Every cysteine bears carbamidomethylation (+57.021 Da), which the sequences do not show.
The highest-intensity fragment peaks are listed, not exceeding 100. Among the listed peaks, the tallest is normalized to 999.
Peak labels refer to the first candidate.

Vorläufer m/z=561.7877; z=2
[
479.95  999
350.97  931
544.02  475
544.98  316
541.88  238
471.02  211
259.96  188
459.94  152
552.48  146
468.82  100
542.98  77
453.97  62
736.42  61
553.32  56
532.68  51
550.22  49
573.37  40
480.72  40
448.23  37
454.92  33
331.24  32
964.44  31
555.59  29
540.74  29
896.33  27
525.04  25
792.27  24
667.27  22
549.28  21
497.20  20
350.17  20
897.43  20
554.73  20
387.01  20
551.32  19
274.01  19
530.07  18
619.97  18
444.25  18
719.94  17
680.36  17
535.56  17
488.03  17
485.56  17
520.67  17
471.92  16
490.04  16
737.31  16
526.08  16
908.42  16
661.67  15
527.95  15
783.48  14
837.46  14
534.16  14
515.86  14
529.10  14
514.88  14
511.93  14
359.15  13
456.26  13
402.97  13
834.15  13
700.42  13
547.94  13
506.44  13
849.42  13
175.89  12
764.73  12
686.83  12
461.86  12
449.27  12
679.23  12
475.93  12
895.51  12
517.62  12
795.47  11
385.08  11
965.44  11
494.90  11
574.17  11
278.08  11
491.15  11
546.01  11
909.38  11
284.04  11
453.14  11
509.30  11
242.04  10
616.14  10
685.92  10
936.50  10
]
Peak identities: 331.24 is y3, 550.22 is b5, 551.32 is b5 13C, 552.48 is prec-H2O 2+, 573.37 is y5, 574.17 is y5 13C, 736.42 is y6, 737.31 is y6 13C, 792.27 is b7, 964.44 is y8, 965.44 is y8 13C
Match: SADLYELPSK (90%)
PTMs: none; Share of listed intensity explained: 8%; Backbone bonds with an ion: 4 of 9; Observed mass: 1121.561 Da

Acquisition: Digestion of the proteins employed trypsin. How were the ions fragmented? By CID. Fragment tolerance: 0.5 m/z.